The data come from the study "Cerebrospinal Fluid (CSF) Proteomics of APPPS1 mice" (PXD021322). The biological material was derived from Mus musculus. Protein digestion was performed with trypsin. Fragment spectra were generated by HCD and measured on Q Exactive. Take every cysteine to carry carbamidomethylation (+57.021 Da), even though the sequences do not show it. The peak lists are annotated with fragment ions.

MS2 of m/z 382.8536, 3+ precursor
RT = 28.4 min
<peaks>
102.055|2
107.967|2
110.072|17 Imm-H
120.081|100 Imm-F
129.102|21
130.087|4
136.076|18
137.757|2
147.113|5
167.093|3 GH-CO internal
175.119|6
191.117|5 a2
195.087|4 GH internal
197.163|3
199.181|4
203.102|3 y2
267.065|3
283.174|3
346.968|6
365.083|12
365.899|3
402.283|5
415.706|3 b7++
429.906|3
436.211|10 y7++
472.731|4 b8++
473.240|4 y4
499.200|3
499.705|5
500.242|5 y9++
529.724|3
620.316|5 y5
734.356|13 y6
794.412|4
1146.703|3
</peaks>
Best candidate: FAGHNFRNPS
Estimated confidence: 99%
Chemical formula: C51H71N17O14; Explained intensity: 60%; Bonds covered: 7 of 9; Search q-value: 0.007; Measured neutral mass: 1145.539 Da; Residues whose order the peaks leave open: A2-G3, P9-S10